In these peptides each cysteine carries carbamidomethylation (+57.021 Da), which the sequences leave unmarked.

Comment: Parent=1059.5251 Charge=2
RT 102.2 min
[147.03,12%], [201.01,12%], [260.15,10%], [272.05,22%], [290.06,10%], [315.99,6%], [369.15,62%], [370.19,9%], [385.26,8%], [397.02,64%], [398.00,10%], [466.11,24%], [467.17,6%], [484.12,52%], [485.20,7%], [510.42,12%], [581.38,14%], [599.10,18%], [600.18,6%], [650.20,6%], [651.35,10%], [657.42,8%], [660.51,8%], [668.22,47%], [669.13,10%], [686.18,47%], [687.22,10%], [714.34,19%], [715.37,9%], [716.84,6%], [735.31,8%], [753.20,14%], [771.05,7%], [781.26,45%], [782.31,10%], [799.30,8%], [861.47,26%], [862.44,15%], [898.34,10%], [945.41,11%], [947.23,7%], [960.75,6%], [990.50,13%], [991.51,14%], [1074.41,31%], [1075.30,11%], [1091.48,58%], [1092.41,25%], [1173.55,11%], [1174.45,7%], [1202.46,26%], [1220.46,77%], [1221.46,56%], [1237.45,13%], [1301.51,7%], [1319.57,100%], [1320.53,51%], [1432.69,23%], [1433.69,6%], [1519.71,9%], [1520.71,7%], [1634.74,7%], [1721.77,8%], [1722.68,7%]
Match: (pyro)-QGDISDSIVETEFGFHIIK (99%)
Mods: cyclisation to pyroglutamate on the N-terminus; Chemical formula: C96H144N22O32; Calculated mass: 2117.0317 Da; Explained intensity: 79%; Protein's organism: Filifactor alocis; Neutral mass: 2117.036 Da; Order not fixed by the main ion series: Q1-I4, E12-F13, H16-I17
Explained peaks:
[147.03,12%] [y1], [201.01,12%] [?], [260.15,10%] [y2], [272.05,22%] [?], [290.06,10%] [?], [315.99,6%] [?], [369.15,62%] [a4], [370.19,9%] [?], [385.26,8%] [?], [397.02,64%] [b4], [398.00,10%] [b4 iso1], [466.11,24%] [b5-H2O], [467.17,6%] [?], [484.12,52%] [b5], [485.20,7%] [b5 iso1], [510.42,12%] [y4], [581.38,14%] [?], [599.10,18%] [b6], [600.18,6%] [b6 iso1], [650.20,6%] [?], [651.35,10%] [y11-H2O^2], [657.42,8%] [y5], [660.51,8%] [y11^2], [668.22,47%] [b7-H2O], [669.13,10%] [?], [686.18,47%] [b7], [687.22,10%] [b7 iso1], [714.34,19%] [y6], [715.37,9%] [y6 iso1], [716.84,6%] [y12^2], [735.31,8%] [?], [753.20,14%] [?], [771.05,7%] [?], [781.26,45%] [b8-H2O], [782.31,10%] [?], [799.30,8%] [b8], [861.47,26%] [y7 or y15^2], [862.44,15%] [?], [898.34,10%] [b9], [945.41,11%] [?], [947.23,7%] [?], [960.75,6%] [?], [990.50,13%] [y8], [991.51,14%] [?], [1074.41,31%] [?], [1075.30,11%] [?], [1091.48,58%] [y9], [1092.41,25%] [y9 iso1], [1173.55,11%] [?], [1174.45,7%] [?], [1202.46,26%] [y10-H2O], [1220.46,77%] [y10], [1221.46,56%] [y10 iso1], [1237.45,13%] [?], [1301.51,7%] [y11-H2O], [1319.57,100%] [y11], [1320.53,51%] [y11 iso1], [1432.69,23%] [y12], [1433.69,6%] [y12 iso1], [1519.71,9%] [y13], [1520.71,7%] [y13 iso1], [1634.74,7%] [y14], [1721.77,8%] [y15], [1722.68,7%] [y15 iso1]

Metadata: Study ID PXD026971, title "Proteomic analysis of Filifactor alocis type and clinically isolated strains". Origin (species): Filifactor alocis. Conditions of this sample: material: cells; medium: fastidious anaerobe agar; time: 3 days; extract: tryptic digest (PreOmics iST). Protease for the digest: trypsin. Fragmentation was carried out by HCD, with Orbitrap Fusion as the instrument. Low-resolution MS/MS; allow 0.5 m/z on fragment masses.